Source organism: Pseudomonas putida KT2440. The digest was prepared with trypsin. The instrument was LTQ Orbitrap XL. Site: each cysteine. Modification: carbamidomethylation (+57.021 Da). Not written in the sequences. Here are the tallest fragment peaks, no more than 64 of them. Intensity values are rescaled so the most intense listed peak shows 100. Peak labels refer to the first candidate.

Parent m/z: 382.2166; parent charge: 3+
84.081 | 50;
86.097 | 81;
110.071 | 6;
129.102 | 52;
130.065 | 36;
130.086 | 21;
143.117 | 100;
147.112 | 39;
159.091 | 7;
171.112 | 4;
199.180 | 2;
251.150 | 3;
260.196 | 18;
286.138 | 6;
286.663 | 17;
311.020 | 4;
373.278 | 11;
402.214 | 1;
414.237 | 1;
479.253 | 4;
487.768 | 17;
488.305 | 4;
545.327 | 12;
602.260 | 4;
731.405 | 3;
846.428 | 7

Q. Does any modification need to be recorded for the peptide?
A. No, none to report.

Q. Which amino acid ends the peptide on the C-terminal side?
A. Lysine, i.e. K.

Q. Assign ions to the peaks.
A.
| m/z | ion |
|---|---|
| 147.112 | y(1)+ +K |
| 260.196 | y(2)+ +I |
| 373.278 | y(3)+ +L |
| 488.305 | y(4)+ +D |
| 545.327 | y(5)+ +G |
| 731.405 | y(6)+ +W |
| 846.428 | y(7)+ +D |
| 487.768 | y(8)++ +K |
| 171.112 | b(2)+ +GI |
| 414.237 | b(4)+ +KD |
| 129.102 | y(1)-H2O+ |
| 130.086 | y(1)-NH3+ |
| 479.253 | y(8)-NH3++ |
| 143.117 | a(2)+ |
| 286.138 | internal GDL |
| 84.081 | imm(K-NH3) |
| 86.097 | imm(L/I) |
| 159.091 | imm(W) |

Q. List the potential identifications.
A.
1. GIKDWGDLIK [0.99]

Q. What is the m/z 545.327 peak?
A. The ion y(5)+ accounts for m/z 545.327: the last 5 residues (GDLIK), charge 1+.

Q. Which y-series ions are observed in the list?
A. y1, y2, y3, y4, y5, y6, y7 and y8.